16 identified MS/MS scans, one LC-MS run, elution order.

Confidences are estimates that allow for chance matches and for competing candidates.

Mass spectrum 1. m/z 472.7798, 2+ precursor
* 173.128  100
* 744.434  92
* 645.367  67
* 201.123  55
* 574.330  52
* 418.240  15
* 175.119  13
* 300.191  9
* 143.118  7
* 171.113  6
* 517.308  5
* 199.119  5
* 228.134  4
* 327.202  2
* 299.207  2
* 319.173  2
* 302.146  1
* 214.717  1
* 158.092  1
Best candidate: TVVAGVVSGR
Probability correct: 99%
Lower-ranked matches: none in contention
Chemical formula: C40H73N13O13
Theoretical neutral mass: 943.5451 Da
Explained intensity: 98%
Neutral mass: 943.545 Da
Residues the ladder does not order: T1-V2, S8-G9
Interpreted peaks: a2 (173.128) | y8 (744.434) | y7 (645.367) | b2 (201.123) | y6 (574.330) | y4 (418.240) | y1 (175.119) | b3 (300.191) | int VA-CO (143.118) | int VA (171.113) | y5 (517.308) | int VAG (228.134) | int VVAG (327.202) | y3 (319.173) | y3-NH3 (302.146) | y1-NH3 (158.092)

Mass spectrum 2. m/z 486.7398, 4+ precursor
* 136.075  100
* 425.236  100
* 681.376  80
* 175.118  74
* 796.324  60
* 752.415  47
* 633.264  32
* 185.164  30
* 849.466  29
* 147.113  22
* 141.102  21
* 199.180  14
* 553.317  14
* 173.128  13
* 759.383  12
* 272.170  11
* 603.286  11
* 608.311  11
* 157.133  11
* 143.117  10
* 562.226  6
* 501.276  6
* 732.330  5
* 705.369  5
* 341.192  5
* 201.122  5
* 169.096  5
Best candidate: ERM[Oxidation]EAYLADPAGAAHVAR
Probability correct: 90%
Lower-ranked matches: none in contention
Chemical formula: C82H130N26O27S
Theoretical neutral mass: 1942.9319 Da
Explained intensity: 78%
Neutral mass: 1942.930 Da
Residues the ladder does not order: E1-E4, L7-D9, G12-A13, A14-A17
Interpreted peaks: immonium Y (136.075) | y9 2+ (425.236) | y7 (681.376) | y1 (175.118) | b6 (796.324) | y8 (752.415) | b5 (633.264) | y9 (849.466) | int PA-CO (141.102) | y5 (553.317) | b4 (562.226) | b6-CH4SO (732.330) | y7 2+ (341.192) | int PA (169.096)

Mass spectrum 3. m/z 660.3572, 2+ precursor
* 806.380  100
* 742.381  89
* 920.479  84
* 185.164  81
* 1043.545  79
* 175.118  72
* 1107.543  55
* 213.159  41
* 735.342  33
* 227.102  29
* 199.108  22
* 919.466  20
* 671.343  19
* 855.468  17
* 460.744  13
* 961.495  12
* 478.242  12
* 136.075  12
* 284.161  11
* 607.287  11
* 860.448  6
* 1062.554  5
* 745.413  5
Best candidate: LVSTIAQEGM[Oxidation]VR
Probability correct: 99%
Lower-ranked matches: none in contention
Chemical formula: C55H98N16O19S
Theoretical neutral mass: 1318.6915 Da
Explained intensity: 76%
Neutral mass: 1318.700 Da
Residues the ladder does not order: L1-V2, S3-T4, G9-V11
Interpreted peaks: y7 (806.380) | y7-CH4SO (742.381) | a2 (185.164) | y10-CH4SO (1043.545) | y1 (175.118) | y10 (1107.543) | b2 (213.159) | y6 (735.342) | y8 (919.466) | y6-CH4SO (671.343) | y8-CH4SO (855.468) | y4 (478.242) | y5 (607.287)

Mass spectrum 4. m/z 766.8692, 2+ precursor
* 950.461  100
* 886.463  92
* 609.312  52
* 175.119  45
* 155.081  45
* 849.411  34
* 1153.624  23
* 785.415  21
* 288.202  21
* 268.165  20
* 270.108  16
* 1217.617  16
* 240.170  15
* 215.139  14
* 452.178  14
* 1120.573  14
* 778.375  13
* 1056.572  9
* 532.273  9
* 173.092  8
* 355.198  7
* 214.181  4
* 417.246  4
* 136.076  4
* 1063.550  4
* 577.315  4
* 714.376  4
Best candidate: EADPGITAM[Oxidation]VDELR
Probability correct: 99%
Lower-ranked matches: none in contention
Chemical formula: C63H105N17O25S
Theoretical neutral mass: 1531.7188 Da
Explained intensity: 95%
Neutral mass: 1531.724 Da
Residues the ladder does not order: E1-D3, M9-V10
Interpreted peaks: y8 (950.461) | y8-CH4SO (886.463) | y11 2+ (609.312) | y1 (175.119) | int PG (155.081) | y7 (849.411) | y11-CH4SO (1153.624) | y7-CH4SO (785.415) | y2 (288.202) | int PGI (268.165) | int DPG (270.108) | y11 (1217.617) | int IT (215.139) | b5-H2O (452.178) | y10 (1120.573) | y6 (778.375) | y10-CH4SO (1056.572) | y4 (532.273) | a2 (173.092) | y3 (417.246) | y9 (1063.550) | y11-CH4SO 2+ (577.315) | y6-CH4SO (714.376)

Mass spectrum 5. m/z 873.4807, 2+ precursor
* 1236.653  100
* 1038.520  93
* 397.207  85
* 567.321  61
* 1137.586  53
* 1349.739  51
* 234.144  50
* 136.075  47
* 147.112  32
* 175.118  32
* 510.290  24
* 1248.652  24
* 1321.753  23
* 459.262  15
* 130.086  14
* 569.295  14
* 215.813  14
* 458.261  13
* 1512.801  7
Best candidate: RVPVDVAEGDVVIYSK
Probability correct: 90%
Lower-ranked matches: none in contention
Chemical formula: C78H128N20O25
Theoretical neutral mass: 1744.9359 Da
Explained intensity: 84%
Neutral mass: 1744.947 Da
Residues the ladder does not order: R1-D5, V6-D10
Interpreted peaks: b12 (1236.653) | b10 (1038.520) | y3 (397.207) | b5 (567.321) | b11 (1137.586) | b13 (1349.739) | y2 (234.144) | immonium Y (136.075) | y1 (147.112) | y4 (510.290) | y1-NH3 (130.086) | b11 2+ (569.295) | b14 (1512.801)

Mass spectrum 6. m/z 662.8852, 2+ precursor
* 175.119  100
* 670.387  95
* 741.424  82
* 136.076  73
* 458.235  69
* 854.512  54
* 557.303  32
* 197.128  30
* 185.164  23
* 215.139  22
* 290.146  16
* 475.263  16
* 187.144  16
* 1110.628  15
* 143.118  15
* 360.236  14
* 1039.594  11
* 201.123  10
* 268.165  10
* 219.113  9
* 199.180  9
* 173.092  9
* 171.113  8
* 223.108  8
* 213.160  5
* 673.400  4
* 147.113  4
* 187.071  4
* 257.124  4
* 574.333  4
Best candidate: LTAGQLAIVPADR
Probability correct: 99%
Lower-ranked matches: none in contention
Chemical formula: C58H101N17O18
Theoretical neutral mass: 1323.7510 Da
Explained intensity: 77%
Neutral mass: 1323.756 Da
Residues the ladder does not order: L1-T2, G4-Q5, P10-A11
Interpreted peaks: y1 (175.119) | y6 (670.387) | y7 (741.424) | y4 (458.235) | y8 (854.512) | y5 (557.303) | b2-H2O (197.128) | int IV-CO (185.164) | b2 (215.139) | y2 (290.146) | a2 (187.144) | y11 (1110.628) | y10 (1039.594) | b3-H2O (268.165) | int TA (173.092) | int IV (213.160) | int AD (187.071) | int AGQ (257.124)

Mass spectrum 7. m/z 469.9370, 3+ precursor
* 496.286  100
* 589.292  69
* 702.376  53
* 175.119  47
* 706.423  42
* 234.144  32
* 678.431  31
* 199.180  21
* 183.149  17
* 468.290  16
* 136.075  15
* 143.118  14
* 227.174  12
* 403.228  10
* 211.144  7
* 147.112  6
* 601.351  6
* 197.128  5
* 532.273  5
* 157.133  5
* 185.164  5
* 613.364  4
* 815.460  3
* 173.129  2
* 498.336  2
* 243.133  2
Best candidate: REPLPILGEVER
Probability correct: 99%
Lower-ranked matches: none in contention
Chemical formula: C62H106N18O19
Theoretical neutral mass: 1406.7882 Da
Explained intensity: 82%
Neutral mass: 1406.789 Da
Residues the ladder does not order: R1-L4, V10-E11
Interpreted peaks: b4 (496.286) | y5 (589.292) | y6 (702.376) | y1 (175.119) | b6 (706.423) | a6 (678.431) | int IL-CO (199.180) | int PL-CO (183.149) | a4 (468.290) | int IL (227.174) | y3 (403.228) | int PL (211.144) | y4 (532.273) | y7 (815.460)

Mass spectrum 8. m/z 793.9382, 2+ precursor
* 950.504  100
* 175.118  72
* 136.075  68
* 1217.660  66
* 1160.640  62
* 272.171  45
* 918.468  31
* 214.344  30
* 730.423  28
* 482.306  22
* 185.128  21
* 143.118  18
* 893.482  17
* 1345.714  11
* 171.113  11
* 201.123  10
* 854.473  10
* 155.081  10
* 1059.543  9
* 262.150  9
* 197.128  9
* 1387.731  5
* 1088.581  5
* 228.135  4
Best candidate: AAVGAGPIGYGNALLSR
Probability correct: 99%
Lower-ranked matches: none in contention
Chemical formula: C70H115N21O21
Theoretical neutral mass: 1585.8576 Da
Explained intensity: 75%
Neutral mass: 1585.862 Da
Residues the ladder does not order: A1-V3, G4-A5, P7-I8, G11-L15
Interpreted peaks: y9 (950.504) | y1 (175.118) | immonium Y (136.075) | y12 (1217.660) | y11 (1160.640) | y7 (730.423) | int AL (185.128) | int AV-CO (143.118) | y8 (893.482) | y14 (1345.714) | int AV (171.113) | int LS (201.123) | int GP (155.081) | y2 (262.150) | int AVG (228.135)

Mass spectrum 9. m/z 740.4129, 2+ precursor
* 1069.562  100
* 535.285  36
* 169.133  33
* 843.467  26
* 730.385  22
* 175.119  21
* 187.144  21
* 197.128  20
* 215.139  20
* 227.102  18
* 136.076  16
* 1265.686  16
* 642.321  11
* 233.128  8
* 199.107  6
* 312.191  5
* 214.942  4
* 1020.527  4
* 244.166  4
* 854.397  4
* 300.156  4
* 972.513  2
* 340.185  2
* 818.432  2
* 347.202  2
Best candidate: TLPVPELGAEVQAR
Probability correct: 99%
Lower-ranked matches: none in contention
Chemical formula: C65H110N18O21
Theoretical neutral mass: 1478.8093 Da
Explained intensity: 78%
Neutral mass: 1478.811 Da
Residues the ladder does not order: T1-L2, G8-A13
Interpreted peaks: y10 (1069.562) | y10 2+ (535.285) | y8 (843.467) | y7 (730.385) | y1 (175.119) | a2 (187.144) | b2-H2O (197.128) | b2 (215.139) | int PE (227.102) | y12 (1265.686) | int PE-CO (199.107) | b3 (312.191) | int ELG (300.156) | y9 (972.513) | int PEL (340.185)

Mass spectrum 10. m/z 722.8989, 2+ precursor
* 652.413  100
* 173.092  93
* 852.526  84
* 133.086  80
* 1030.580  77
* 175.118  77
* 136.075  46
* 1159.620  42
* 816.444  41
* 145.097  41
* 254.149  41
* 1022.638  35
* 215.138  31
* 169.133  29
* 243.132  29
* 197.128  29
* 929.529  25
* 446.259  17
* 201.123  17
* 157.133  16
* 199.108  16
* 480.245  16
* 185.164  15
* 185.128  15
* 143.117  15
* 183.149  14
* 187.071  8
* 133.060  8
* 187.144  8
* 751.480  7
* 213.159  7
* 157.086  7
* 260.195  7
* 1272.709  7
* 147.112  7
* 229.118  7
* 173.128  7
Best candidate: TALETLEQLGELK
Probability correct: 99%
Lower-ranked matches: none in contention
Chemical formula: C63H109N15O23
Theoretical neutral mass: 1443.7821 Da
Explained intensity: 32%
Neutral mass: 1443.783 Da
Residues the ladder does not order: T1-A2, E7-L9, G10-E11
Interpreted peaks: b2 (173.092) | y9 (1030.580) | y10 (1159.620) | y7 (816.444) | a2 (145.097) | y8 (929.529) | y4 (446.259) | y2 (260.195) | y11 (1272.709) | y1 (147.112)

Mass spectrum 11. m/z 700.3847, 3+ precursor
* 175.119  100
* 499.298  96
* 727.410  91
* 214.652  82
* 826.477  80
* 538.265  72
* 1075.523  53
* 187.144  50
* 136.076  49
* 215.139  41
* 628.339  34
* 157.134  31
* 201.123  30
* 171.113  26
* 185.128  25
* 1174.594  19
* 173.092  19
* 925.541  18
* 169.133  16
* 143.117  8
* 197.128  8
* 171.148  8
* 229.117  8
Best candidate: M[Oxidation]ELRPFGIDVVVVEPGGIR
Probability correct: 90%
Lower-ranked matches: none in contention
Chemical formula: C94H155N25O27S
Theoretical neutral mass: 2098.1245 Da
Explained intensity: 66%
Neutral mass: 2098.132 Da
Residues the ladder does not order: M1-D9, P15-I18
Interpreted peaks: y1 (175.119) | y5 (499.298) | y7 (727.410) | y8 (826.477) | b9 2+ (538.265) | b9 (1075.523) | y6 (628.339) | int ID-CO (201.123) | int GI (171.113) | b10 (1174.594) | y9 (925.541) | int GI-CO (143.117) | int ID (229.117)

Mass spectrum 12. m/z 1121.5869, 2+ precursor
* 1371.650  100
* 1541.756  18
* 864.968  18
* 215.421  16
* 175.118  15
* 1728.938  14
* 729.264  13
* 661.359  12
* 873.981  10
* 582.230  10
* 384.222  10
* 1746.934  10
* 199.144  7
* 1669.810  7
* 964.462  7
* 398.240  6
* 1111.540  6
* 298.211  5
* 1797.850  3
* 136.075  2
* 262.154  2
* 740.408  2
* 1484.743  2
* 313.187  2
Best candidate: VVVFGAGAGLPYFSTDTVSAQR
Probability correct: 99%
Lower-ranked matches: none in contention
Chemical formula: C102H156N26O31
Theoretical neutral mass: 2241.1430 Da
Explained intensity: 63%
Neutral mass: 2241.159 Da
Residues the ladder does not order: G5-A6, G7-A8, P11-Y12, S14-D16, T17-Q21
Interpreted peaks: y12 (1371.650) | y14 (1541.756) | y1 (175.118) | y6 (661.359) | b2 (199.144) | y16 (1669.810) | y9 (964.462) | y10 (1111.540) | b3 (298.211) | y18 (1797.850) | immonium Y (136.075) | b9-H2O (740.408) | y13 (1484.743)

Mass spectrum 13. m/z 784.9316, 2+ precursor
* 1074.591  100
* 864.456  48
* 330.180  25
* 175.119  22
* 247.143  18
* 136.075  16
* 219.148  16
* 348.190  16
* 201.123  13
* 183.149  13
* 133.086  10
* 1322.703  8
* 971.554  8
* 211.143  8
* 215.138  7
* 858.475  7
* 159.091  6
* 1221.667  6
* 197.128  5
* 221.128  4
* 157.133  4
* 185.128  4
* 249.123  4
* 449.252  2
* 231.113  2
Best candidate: VFTFPIPTYNITR
Probability correct: 90%
Lower-ranked matches: none in contention
Chemical formula: C76H113N17O19
Theoretical neutral mass: 1567.8399 Da
Explained intensity: 86%
Neutral mass: 1567.849 Da
Residues the ladder does not order: V1-F2, P5-I6, P7-T12
Interpreted peaks: y9 (1074.591) | y7 (864.456) | b3-H2O (330.180) | y1 (175.119) | b2 (247.143) | immonium Y (136.075) | a2 (219.148) | b3 (348.190) | int PI-CO (183.149) | y11 (1322.703) | int PI (211.143) | int IT (215.138) | y10 (1221.667) | int IT-H2O (197.128) | int FT-CO (221.128) | int FT (249.123) | int FT-H2O (231.113)

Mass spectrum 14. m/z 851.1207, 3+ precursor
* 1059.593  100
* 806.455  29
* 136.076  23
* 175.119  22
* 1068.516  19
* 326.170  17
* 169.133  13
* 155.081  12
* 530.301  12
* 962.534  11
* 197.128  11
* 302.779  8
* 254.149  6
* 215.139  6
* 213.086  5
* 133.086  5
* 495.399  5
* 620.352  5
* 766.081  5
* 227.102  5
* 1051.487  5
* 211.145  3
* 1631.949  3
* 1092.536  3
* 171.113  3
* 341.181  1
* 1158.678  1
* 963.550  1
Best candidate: QGLFLAM[Oxidation]QYPVEVPGVSVANFLR
Probability correct: 90%
Lower-ranked matches: none in contention
Chemical formula: C118H183N29O32S
Theoretical neutral mass: 2550.3305 Da
Explained intensity: 85%
Neutral mass: 2550.340 Da
Residues the ladder does not order: Q1-Y9, P10-V13, G15-V16, S17-V18, A19-L22
Interpreted peaks: y10 (1059.593) | y7 (806.455) | immonium Y (136.076) | y1 (175.119) | b9 (1068.516) | int PVE (326.170) | int PV-CO (169.133) | int PG (155.081) | y10 2+ (530.301) | y9 (962.534) | int PV (197.128) | int VPG (254.149) | y5 (620.352) | b9-NH3 (1051.487) | int GL (171.113) | int PGVS (341.181)

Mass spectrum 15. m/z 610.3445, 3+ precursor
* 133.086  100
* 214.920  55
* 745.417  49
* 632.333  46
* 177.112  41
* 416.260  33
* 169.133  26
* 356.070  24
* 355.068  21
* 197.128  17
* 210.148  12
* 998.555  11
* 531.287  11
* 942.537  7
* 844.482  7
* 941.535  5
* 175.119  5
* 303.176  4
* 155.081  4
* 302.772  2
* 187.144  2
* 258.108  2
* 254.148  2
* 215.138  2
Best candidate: ITVGEAFLGPVLTDLAGR
Probability correct: 99%
Lower-ranked matches: none in contention
Chemical formula: C83H137N21O25
Theoretical neutral mass: 1828.0094 Da
Explained intensity: 40%
Neutral mass: 1828.012 Da
Residues the ladder does not order: I1-T2, V3-L8, A16-G17
Interpreted peaks: y7 (745.417) | y6 (632.333) | y4 (416.260) | b2-H2O (197.128) | y10 (998.555) | y5 (531.287) | y8 (844.482) | y9 (941.535) | y1 (175.119) | y3 (303.176) | a2 (187.144) | int GEA (258.108) | int GPV (254.148) | b2 (215.138)

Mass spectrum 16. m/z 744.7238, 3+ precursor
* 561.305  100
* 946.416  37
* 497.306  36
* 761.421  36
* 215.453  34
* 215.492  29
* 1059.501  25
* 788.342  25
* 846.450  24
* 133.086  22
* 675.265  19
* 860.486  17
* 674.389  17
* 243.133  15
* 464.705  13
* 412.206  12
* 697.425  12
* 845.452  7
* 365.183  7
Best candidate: M[Oxidation]SDPDLITGIIEAVSIPVM[Oxidation]AK
Probability correct: 90%
Lower-ranked matches: none in contention
Chemical formula: C97H166N22O33S2
Theoretical neutral mass: 2231.1429 Da
Explained intensity: 71%
Neutral mass: 2231.150 Da
Residues the ladder does not order: M1-L6, T8-G9, I11-A13, P17-V18, M19-K21
Interpreted peaks: y5 (561.305) | b9 (946.416) | y5-CH4SO (497.306) | y7 (761.421) | b10 (1059.501) | b7 (788.342) | b6 (675.265) | y8 (860.486) | y6 (674.389) | int IE (243.133) | y7-CH4SO (697.425) | y3 (365.183)

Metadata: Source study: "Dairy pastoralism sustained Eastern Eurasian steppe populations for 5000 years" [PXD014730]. Ancient dental calculus from individuals at archaeological sites in the Eastern Eurasian steppe was analysed by shotgun proteomics to detect dietary milk proteins. The aim was to date the onset of ruminant and horse dairying across about 5000 years. The sample: organism: Homo sapiens (ancient); material: dental calculus; extract: demineralized, SP3 protein extraction. Proteolysis was carried out with trypsin. Mass spectrometer: Q Exactive.